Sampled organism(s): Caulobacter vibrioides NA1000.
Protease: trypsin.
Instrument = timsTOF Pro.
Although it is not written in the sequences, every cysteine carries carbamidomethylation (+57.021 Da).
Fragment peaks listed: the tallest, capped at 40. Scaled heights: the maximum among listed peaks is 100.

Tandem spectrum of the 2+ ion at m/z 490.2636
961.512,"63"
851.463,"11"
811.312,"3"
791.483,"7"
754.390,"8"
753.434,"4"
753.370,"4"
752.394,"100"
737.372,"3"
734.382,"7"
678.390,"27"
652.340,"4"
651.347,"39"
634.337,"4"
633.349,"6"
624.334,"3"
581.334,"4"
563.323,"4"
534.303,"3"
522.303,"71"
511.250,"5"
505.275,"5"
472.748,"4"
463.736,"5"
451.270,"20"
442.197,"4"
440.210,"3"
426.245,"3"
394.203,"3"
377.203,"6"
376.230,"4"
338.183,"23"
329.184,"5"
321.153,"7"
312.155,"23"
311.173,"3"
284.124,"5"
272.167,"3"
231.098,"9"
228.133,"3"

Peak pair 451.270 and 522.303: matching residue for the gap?
The observed gap, 71.033, agrees with the residue mass of alanine (A), 71.037.

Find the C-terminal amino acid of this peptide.
R, that is, arginine.

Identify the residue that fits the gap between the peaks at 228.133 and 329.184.
Here the gap is 101.051, a match for threonine (T) with its residue mass of 101.048.

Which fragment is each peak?
y2 at 338.183, y3 at 451.270, y4 at 522.303, y5 at 651.347, y6 at 752.394, y7 at 851.463, b2 at 228.133, b3 at 329.184, y2-NH3 at 321.153, y4-NH3 at 505.275, y6-H2O at 734.382, b3-H2O at 311.173, b3-NH3 at 312.155, b4-H2O at 440.210, b5-H2O at 511.250, b6-H2O at 624.334, internal-TE at 231.098

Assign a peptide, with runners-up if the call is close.
QVTEALYR, probability 99%